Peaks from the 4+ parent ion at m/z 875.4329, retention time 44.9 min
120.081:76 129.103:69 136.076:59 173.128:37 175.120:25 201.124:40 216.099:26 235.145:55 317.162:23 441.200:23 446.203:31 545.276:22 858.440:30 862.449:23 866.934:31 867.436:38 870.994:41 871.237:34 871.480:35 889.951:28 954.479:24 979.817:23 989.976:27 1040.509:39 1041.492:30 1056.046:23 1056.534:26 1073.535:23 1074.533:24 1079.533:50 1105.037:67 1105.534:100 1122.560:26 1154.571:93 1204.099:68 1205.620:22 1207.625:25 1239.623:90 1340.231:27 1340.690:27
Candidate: AGSFTVEETVAVVETAEGEKEIMM(ox)MQKWPVR (0.35); alternatively AGSFTVEETVAVVETAEGEKEIMMM(ox)QKWPVR (0.30); alternatively AGSFTVEETVAVVETAEGEKEIM(ox)MMQKWPVR (0.25)
Positional isomers that this scan does not fully resolve.
Source protein: A-type ATP synthase subunit A (atpA, Q6LYE7)
Position in protein: 164-194
Measured neutral mass: 3497.702 Da
Fragment ions (best match): 120.081 = immonium F, 173.128 = internal-TV-28, 175.120 = y(1), 201.124 = internal-TV, 216.099 = b(3), 446.203 = b(5)-18, 545.276 = b(6)-18, 889.951 = y(14)^2+, 954.479 = y(15)^2+, 989.976 = y(16)^2+, 1040.509 = y(17)^2+, 1073.535 = b(21)-18^2+, 1074.533 = y(8)-17, 1105.037 = y(18)^2+, 1105.534 = y(18)^2+ isotope, 1154.571 = y(19)^2+, 1204.099 = y(20)^2+, 1207.625 = y(21)-64^2+, 1239.623 = y(21)^2+

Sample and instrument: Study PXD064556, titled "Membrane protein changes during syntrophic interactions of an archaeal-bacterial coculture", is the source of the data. Species in the dataset: Nitratidesulfovibrio vulgaris str. Hildenborough and Methanococcus maripaludis S2. Conditions of this sample: treatment: monoculture; material: whole cells; medium: CCMA medium, anaerobic, 37 °C; time: stationary phase. Digestion of the proteins employed trypsin. Instrument used: Orbitrap Exploris 480. Fragmentation used: HCD.